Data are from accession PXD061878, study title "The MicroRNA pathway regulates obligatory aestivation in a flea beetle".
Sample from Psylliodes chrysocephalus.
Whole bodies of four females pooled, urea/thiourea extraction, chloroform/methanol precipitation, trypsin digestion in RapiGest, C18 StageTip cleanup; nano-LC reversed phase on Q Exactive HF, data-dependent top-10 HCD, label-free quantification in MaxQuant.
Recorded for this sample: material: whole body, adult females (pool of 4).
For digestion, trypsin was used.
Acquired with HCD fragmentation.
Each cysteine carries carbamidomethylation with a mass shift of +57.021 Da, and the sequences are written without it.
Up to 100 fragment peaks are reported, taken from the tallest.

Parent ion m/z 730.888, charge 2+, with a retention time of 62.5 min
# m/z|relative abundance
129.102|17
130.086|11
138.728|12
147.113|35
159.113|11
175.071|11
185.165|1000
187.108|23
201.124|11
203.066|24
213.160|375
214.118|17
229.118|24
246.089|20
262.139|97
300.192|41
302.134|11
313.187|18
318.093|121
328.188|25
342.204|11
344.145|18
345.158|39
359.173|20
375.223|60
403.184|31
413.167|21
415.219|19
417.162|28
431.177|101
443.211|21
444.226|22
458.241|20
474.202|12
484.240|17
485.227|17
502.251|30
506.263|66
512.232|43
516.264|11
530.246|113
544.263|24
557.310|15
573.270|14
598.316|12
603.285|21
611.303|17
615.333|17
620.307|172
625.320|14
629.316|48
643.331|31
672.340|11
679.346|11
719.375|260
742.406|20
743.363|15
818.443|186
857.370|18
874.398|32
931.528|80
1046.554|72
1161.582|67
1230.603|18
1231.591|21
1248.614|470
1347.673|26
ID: LVSDDLVVNMIDK
Reliability: confident
Runners-up: none
PTMs: none | Elemental formula: C63H109N15O22S | Matched intensity: 92% | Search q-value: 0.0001 | Species: Psylliodes chrysocephalus | Measured neutral mass: 1459.761 Da
Explained peaks: 129.10 y1-H2O, 130.09 y1-NH3, 147.11 y1, 159.11 internal VS-CO, 175.07 internal SD-CO, 185.17 a2, 187.11 internal VS, 201.12 internal DL-CO, 203.07 internal SD, 213.16 b2, 214.12 internal VN, 229.12 internal DL, 246.09 internal NM, 262.14 y2, 300.19 b3, 302.13 internal VSD, 313.19 internal VVN, 318.09 internal SDD, 328.19 internal DLV, 344.15 internal DDL, 345.16 internal VNM, 359.17 internal NMI, 375.22 y3, 415.22 b4, 417.16 internal VSDD, 431.18 internal SDDL, 443.21 internal DDLV, 444.23 internal VVNM, 458.24 internal VNMI, 474.20 internal NMID, 502.25 a5, 506.26 y4, 512.23 b5-H2O, 530.25 b5, 603.29 y5-NH3, 615.33 a6, 620.31 y5, 625.32 b6-H2O, 643.33 b6, 719.38 y6, 818.44 y7, 931.53 y8, 1046.55 y9, 1161.58 y10, 1230.60 y11-H2O, 1231.59 y11-NH3, 1248.61 y11, 1347.67 y12